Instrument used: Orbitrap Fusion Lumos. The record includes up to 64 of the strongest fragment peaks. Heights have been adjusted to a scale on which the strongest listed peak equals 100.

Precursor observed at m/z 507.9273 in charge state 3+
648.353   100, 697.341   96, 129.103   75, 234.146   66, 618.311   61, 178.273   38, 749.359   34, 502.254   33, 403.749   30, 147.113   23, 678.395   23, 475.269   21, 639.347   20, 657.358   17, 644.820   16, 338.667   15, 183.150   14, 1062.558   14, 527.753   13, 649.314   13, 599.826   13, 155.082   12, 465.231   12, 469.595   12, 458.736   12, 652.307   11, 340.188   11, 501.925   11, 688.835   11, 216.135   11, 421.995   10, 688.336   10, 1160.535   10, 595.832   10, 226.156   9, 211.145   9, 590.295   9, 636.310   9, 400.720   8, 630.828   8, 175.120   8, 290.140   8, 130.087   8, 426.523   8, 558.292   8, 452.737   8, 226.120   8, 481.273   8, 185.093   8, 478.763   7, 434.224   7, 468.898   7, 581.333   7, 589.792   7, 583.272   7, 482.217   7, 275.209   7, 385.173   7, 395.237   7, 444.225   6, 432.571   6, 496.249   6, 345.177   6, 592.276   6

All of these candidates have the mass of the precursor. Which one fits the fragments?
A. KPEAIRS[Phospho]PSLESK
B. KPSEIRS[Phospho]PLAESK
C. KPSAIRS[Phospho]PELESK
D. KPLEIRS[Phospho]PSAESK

The peptide is KPLEIRS[Phospho]PSAESK (D). Match counts for b and y ions: 6 for A, 7 for B, 6 for C and 11 for D.

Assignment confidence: almost certain, 99%
Peak identities: 129.103 = y1-H2O, 130.087 = y1-NH3, 147.113 = y1, 183.150 = internal PL-CO, 185.093 = internal PS, 211.145 = internal PL, 216.135 = y2-H2O, 226.156 = b2, 234.146 = y2, 340.188 = internal PLE, 345.177 = y3-H2O, 385.173 = internal PSAE, 403.749 = b7-H3PO4++, 434.224 = y4, 444.225 = b7-NH3++, 452.737 = b7++, 465.231 = y12+++, 475.269 = p-H3PO4+++, 478.763 = y9-H3PO4++, 501.925 = p-H2O+++, 502.254 = p-NH3+++, 527.753 = y9++, 583.272 = y10-H2O++, 592.276 = y10++, 595.832 = b11-H3PO4++, 599.826 = y11-H3PO4++, 618.311 = y6, 636.310 = b11-NH3++, 639.347 = b12-H3PO4++, 644.820 = b11++, 648.353 = y12-H3PO4++, 688.336 = b12++, 688.835 = y12-NH3++, 697.341 = y12++